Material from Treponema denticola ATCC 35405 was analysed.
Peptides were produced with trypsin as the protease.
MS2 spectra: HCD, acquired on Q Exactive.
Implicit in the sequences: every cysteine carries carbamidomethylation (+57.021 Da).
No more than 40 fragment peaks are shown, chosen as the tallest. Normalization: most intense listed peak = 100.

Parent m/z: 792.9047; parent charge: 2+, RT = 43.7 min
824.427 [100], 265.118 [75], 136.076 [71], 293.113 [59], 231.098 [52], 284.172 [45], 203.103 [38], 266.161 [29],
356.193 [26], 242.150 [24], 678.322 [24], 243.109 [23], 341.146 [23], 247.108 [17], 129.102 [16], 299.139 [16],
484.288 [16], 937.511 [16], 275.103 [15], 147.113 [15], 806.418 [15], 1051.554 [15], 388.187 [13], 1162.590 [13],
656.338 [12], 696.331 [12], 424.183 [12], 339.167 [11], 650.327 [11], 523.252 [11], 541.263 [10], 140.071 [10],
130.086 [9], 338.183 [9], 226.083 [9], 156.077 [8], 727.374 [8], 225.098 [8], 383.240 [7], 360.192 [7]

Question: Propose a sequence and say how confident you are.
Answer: EYIQNLPAGDTVHK (prob. 99%)

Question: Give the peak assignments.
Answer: y1 = 147.113, y2 = 284.172, y3 = 383.240, y4 = 484.288, y6 = 656.338, y7 = 727.374, y8 = 824.427, y9 = 937.511, y10 = 1051.554, b2 = 293.113, y1-H2O = 129.102, y1-NH3 = 130.086, y2-H2O = 266.161, y8-H2O = 806.418, y11-NH3 = 1162.590, b2-H2O = 275.103, b3-H2O = 388.187, a2 = 265.118, internal IQ = 242.150, internal QN = 243.109, internal TVH = 338.183, internal PAGD = 341.146, internal IQN = 356.193, internal PAGDTV = 541.263, imm(Y) = 136.076